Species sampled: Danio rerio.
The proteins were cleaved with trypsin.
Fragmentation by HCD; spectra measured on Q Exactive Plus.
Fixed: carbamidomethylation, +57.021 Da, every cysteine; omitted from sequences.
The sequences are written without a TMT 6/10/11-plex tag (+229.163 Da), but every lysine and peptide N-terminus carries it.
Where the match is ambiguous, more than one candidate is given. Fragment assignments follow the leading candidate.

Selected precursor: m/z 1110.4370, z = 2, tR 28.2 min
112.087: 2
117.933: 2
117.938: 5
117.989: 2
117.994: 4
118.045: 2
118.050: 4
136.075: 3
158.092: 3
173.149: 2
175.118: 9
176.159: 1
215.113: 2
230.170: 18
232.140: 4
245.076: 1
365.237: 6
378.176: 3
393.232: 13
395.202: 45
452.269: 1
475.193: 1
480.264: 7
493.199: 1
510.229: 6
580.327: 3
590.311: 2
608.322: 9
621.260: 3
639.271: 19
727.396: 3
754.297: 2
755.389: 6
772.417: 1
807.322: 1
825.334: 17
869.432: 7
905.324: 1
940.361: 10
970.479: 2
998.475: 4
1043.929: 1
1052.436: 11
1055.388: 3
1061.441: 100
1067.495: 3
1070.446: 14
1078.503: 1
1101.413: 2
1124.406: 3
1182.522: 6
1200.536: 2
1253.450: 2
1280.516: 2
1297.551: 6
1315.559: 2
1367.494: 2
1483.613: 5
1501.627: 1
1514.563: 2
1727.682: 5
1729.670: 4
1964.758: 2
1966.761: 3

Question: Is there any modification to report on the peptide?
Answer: Yes, this peptide carries phosphorylation on S7.

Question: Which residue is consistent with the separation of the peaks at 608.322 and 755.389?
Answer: The gap is 147.067, which matches phenylalanine (F), residue mass 147.068.

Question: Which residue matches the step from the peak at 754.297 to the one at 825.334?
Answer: Peak-to-peak difference 71.037; matches alanine (A), residue mass 71.037.

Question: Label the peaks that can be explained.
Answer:
y1: 175.118
y2: 232.140
y3: 395.202
y4: 510.229
y5: 639.271
y6: 754.297
y7: 825.334
y8: 940.361
y9: 1055.388
b1: 393.232
b2: 480.264
b3: 608.322
b4: 755.389
b5: 869.432
b6: 998.475
y1-NH3: 158.092
y2-NH3: 215.113
y3-NH3: 378.176
y4-NH3: 493.199
y5-H2O: 621.260
y7-H2O: 807.322
y10-H3PO4: 1124.406
y11-H3PO4: 1253.450
y12-H3PO4: 1367.494
y13-H3PO4: 1514.563
b3-H2O: 590.311
b7-H3PO4: 1067.495
b8-H3PO4: 1182.522
b9-H3PO4: 1297.551
b11-H3PO4: 1483.613
b13-H3PO4: 1727.682
a1: 365.237
a2: 452.269
a3: 580.327
a4: 727.396
a6: 970.479
prec-H3PO4^2+: 1061.441
int. DE: 245.076
imm. R-NH3: 112.087
imm. Y: 136.075
tag ion: 230.170

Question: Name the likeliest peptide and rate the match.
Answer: YSQFNES[Phospho]DDADEDYGR (99%)

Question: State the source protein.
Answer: Nuclear casein kinase and cyclin-dependent kinase substrate 1 (nucks1a, Q66I37), residues 13 to 28.

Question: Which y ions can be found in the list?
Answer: y1, y2, y3, y4, y5, y6, y7, y8 and y9.